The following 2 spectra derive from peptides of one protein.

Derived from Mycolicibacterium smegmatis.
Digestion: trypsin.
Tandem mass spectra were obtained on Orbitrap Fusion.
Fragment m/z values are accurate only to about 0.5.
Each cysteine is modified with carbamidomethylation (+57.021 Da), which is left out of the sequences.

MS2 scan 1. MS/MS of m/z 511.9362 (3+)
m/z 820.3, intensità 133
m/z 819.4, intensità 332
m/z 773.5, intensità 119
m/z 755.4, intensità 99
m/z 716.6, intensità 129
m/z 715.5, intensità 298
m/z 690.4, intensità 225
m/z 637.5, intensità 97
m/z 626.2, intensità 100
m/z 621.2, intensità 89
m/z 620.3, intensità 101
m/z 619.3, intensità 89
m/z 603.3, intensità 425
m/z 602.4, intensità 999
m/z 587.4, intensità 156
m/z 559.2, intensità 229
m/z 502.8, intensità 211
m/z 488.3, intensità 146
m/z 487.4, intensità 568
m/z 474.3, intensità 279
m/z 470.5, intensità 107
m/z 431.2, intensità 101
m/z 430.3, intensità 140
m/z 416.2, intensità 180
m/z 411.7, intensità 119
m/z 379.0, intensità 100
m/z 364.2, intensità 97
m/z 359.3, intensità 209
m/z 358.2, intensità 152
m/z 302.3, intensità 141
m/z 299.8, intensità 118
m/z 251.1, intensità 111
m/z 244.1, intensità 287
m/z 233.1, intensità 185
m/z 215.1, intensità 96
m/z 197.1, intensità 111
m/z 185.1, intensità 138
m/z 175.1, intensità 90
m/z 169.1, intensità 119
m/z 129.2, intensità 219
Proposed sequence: M(+15.99)IKDDAEIDALRK [0.99]
Annotation:
m/z 820.3, intensità 133 (b_7+ isotope)
m/z 819.4, intensità 332 (b_7+)
m/z 773.5, intensità 119 (?)
m/z 755.4, intensità 99 (?)
m/z 716.6, intensità 129 (y_6+ isotope)
m/z 715.5, intensità 298 (y_6+)
m/z 690.4, intensità 225 (b_6+)
m/z 637.5, intensità 97 (y_11++)
m/z 626.2, intensità 100 (?)
m/z 621.2, intensità 89 (?)
m/z 620.3, intensità 101 (?)
m/z 619.3, intensità 89 (b_5+)
m/z 603.3, intensità 425 (y_5+ isotope)
m/z 602.4, intensità 999 (y_5+)
m/z 587.4, intensità 156 (?)
m/z 559.2, intensità 229 (?)
m/z 502.8, intensità 211 (?)
m/z 488.3, intensità 146 (y_4+ isotope)
m/z 487.4, intensità 568 (y_4+)
m/z 474.3, intensità 279 (?)
m/z 470.5, intensità 107 (?)
m/z 431.2, intensità 101 (?)
m/z 430.3, intensità 140 (?)
m/z 416.2, intensità 180 (y_3+)
m/z 411.7, intensità 119 (?)
m/z 379.0, intensità 100 (?)
m/z 364.2, intensità 97 (?)
m/z 359.3, intensità 209 (?)
m/z 358.2, intensità 152 (y_6++)
m/z 302.3, intensità 141 (?)
m/z 299.8, intensità 118 (?)
m/z 251.1, intensità 111 (?)
m/z 244.1, intensità 287 (?)
m/z 233.1, intensità 185 (?)
m/z 215.1, intensità 96 (?)
m/z 197.1, intensità 111 (?)
m/z 185.1, intensità 138 (?)
m/z 175.1, intensità 90 (?)
m/z 169.1, intensità 119 (?)
m/z 129.2, intensità 219 (?)

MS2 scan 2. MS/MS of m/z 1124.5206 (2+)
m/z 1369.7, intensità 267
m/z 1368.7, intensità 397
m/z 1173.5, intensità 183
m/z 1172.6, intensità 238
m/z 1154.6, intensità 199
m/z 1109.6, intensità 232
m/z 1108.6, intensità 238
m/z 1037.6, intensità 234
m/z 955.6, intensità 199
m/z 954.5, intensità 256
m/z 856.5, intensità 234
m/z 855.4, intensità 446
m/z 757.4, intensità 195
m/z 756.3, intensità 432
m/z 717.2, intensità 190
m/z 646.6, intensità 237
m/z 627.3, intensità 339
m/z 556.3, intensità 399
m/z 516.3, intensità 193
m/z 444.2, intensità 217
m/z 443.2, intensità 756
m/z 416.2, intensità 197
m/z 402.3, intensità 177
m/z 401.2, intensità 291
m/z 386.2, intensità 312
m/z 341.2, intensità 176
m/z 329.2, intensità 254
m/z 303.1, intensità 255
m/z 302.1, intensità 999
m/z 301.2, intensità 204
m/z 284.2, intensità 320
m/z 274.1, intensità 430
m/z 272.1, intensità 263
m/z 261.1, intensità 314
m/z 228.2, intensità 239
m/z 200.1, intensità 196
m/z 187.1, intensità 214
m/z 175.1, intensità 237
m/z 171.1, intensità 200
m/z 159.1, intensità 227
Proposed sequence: DWVDGENPYAM(+15.99)VVEALGGPGR [0.99]
Annotation:
m/z 1369.7, intensità 267 (?)
m/z 1368.7, intensità 397 (?)
m/z 1173.5, intensità 183 (y_12+ isotope)
m/z 1172.6, intensità 238 (y_12+)
m/z 1154.6, intensità 199 (y_12-H2O+)
m/z 1109.6, intensità 232 (?)
m/z 1108.6, intensità 238 (?)
m/z 1037.6, intensità 234 (?)
m/z 955.6, intensità 199 (y_10+ isotope)
m/z 954.5, intensità 256 (y_10+)
m/z 856.5, intensità 234 (y_9+ isotope)
m/z 855.4, intensità 446 (y_9+)
m/z 757.4, intensità 195 (y_8+ isotope)
m/z 756.3, intensità 432 (y_8+)
m/z 717.2, intensità 190 (?)
m/z 646.6, intensità 237 (?)
m/z 627.3, intensità 339 (y_7+)
m/z 556.3, intensità 399 (y_6+)
m/z 516.3, intensità 193 (b_4+)
m/z 444.2, intensità 217 (y_5+ isotope)
m/z 443.2, intensità 756 (y_5+)
m/z 416.2, intensità 197 (?)
m/z 402.3, intensità 177 (?)
m/z 401.2, intensità 291 (b_3+)
m/z 386.2, intensità 312 (y_4+)
m/z 341.2, intensità 176 (?)
m/z 329.2, intensità 254 (y_3+)
m/z 303.1, intensità 255 (?)
m/z 302.1, intensità 999 (b_2+)
m/z 301.2, intensità 204 (?)
m/z 284.2, intensità 320 (b_2-H2O+)
m/z 274.1, intensità 430 (a_2+)
m/z 272.1, intensità 263 (?)
m/z 261.1, intensità 314 (?)
m/z 228.2, intensità 239 (?)
m/z 200.1, intensità 196 (?)
m/z 187.1, intensità 214 (?)
m/z 175.1, intensità 237 (y_1+)
m/z 171.1, intensità 200 (?)
m/z 159.1, intensità 227 (imm W)

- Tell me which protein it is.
  Dipeptidase pepE (pepE, I7GCC9).

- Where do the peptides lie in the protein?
  DWVDGENPYAMVVEALGGPGR (89-109), MIKDDAEIDALRK (145-157).

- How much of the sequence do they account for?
  34 of 375 residues covered (9%).